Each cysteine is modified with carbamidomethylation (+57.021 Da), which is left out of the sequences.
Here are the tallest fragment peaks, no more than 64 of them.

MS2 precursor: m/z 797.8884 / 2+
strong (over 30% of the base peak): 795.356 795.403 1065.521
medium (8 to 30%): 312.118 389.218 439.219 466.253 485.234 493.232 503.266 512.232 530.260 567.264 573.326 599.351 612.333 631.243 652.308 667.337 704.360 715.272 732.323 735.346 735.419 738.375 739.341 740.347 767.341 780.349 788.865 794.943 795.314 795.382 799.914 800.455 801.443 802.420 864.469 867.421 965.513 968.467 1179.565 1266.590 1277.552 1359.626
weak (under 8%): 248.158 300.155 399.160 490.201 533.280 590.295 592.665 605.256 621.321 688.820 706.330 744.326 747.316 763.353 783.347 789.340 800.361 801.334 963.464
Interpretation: ISQSNPTEAVETYR
Estimated probability: 99%
Mods: none | Chemical formula: C67H107N19O26 | Calculated mass: 1593.7635 Da | Backbone bonds with an ion: 7 of 13 | Measured neutral mass: 1593.762 Da | Order not shown by the fragments: I1-Q3, V10-R14
Assigned peaks: int. EAV = 300.155, int. VETY = 493.232, b5 = 530.260, y10++ = 590.295, y5 = 667.337, y12-H2O++ = 688.820, y6 = 738.375, y7 = 867.421, y8 = 968.467, y9 = 1065.521, y10 = 1179.565, y11 = 1266.590

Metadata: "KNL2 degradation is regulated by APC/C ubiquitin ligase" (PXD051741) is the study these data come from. The sample was sourced from Arabidopsis thaliana. Recorded for this sample: extract: IgG bead affinity purification, in-gel tryptic digest. Enzyme used for proteolysis: trypsin. Analysis was carried out on maXis.